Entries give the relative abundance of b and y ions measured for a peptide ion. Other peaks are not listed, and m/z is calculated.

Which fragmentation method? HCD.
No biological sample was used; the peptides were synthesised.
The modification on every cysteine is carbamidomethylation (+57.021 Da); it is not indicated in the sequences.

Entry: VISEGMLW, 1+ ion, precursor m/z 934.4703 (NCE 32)
> 205.097[42] y1
> 213.160[48] b2
> 300.192[21] b3
> 318.181[100] y2
> 486.256[41] b5
> 617.296[61] b6
> 722.318[9] y6
> 730.380[14] b7

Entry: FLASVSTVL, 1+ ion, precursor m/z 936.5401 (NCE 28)
> 231.170[15] y2
> 261.160[96] b2
> 332.197[77] b3
> 419.229[79] b4
> 518.297[100] b5
> 605.329[37] b6
> 706.377[31] b7
> 805.445[13] b8

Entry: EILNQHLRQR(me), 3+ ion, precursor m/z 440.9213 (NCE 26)
> 189.135[1] y1
> 237.151[1] y3^2
> 243.134[3] b2
> 293.693[4] y4^2
> 362.222[10] y5^2
> 426.252[18] y6^2
> 483.273[69] y7^2
> 502.785[1] b8^2
> 539.815[100] y8^2
> 596.357[4] y9^2

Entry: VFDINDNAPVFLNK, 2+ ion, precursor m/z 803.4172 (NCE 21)
> 147.113[19] y1
> 247.144[48] b2
> 261.156[37] y2
> 362.171[100] b3
> 374.240[27] y3
> 475.255[37] b4
> 521.308[40] y4
> 589.298[12] b5
> 622.835[9] y11^2
> 680.349[15] y12^2
> 717.429[63] y6
> 753.883[42] y13^2
> 788.466[19] y7
> 818.368[11] b7
> 889.405[32] b8
> 902.509[22] y8
> 1017.536[29] y9
> 1085.526[22] b10
> 1131.579[86] y10
> 1232.595[13] b11
> 1345.679[17] b12
> 1359.690[29] y12

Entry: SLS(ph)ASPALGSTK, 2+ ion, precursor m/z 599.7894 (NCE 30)
> 147.113[7] y1
> 201.123[3] b2
> 248.160[6] y2
> 335.193[5] y3
> 337.198[4] y7^2
> 368.122[10] b3
> 380.714[2] y8^2
> 392.214[21] y4
> 439.159[1] b4
> 505.298[10] y5
> 526.191[1] b5
> 576.335[5] y6
> 673.388[100] y7
> 760.420[74] y8
> 831.457[36] y9

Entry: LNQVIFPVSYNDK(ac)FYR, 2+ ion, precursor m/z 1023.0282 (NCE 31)
> 175.119[6] y1
> 228.134[25] b2
> 338.182[3] y2
> 356.193[57] b3
> 455.261[30] b4
> 485.251[2] y3
> 568.345[7] b5
> 655.356[21] y4
> 884.426[3] y6
> 1047.489[7] y7
> 1134.521[13] y8
> 1233.590[3] y9
> 1330.643[100] y10
> 1477.711[49] y11
> 1590.795[26] y12
> 1689.864[7] y13

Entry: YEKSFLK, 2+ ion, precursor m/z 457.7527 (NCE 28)
> 147.113[54] y1
> 260.197[14] y2
> 293.113[29] b2
> 311.700[6] y5^2
> 376.221[3] y6^2
> 407.265[9] y3
> 421.208[4] b3
> 494.297[37] y4
> 508.240[3] b4
> 622.392[100] y5
> 655.309[14] b5
> 751.435[60] y6
> 768.393[18] b6

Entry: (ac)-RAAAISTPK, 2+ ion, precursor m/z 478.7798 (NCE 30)
> 147.113[8] y1
> 199.119[5] b1
> 244.166[100] y2
> 306.677[1] b6^2
> 345.213[7] y3
> 412.230[7] b4
> 432.245[4] y4
> 525.314[15] b5
> 545.329[2] y5
> 612.346[13] b6
> 616.366[2] y6
> 687.404[2] y7
> 713.394[70] b7
> 758.441[4] y8

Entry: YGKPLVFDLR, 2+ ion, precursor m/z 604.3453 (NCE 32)
> 175.119[4] y1
> 221.092[1] b2
> 288.203[40] y2
> 349.187[6] b3
> 403.230[2] y3
> 430.255[7] y7^2
> 446.240[2] b4
> 494.303[5] y8^2
> 522.814[1] y9^2
> 550.298[6] y4
> 559.324[2] b5
> 649.367[8] y5
> 658.392[2] b6
> 762.451[7] y6
> 859.504[100] y7
> 920.488[3] b8
> 1044.620[2] y9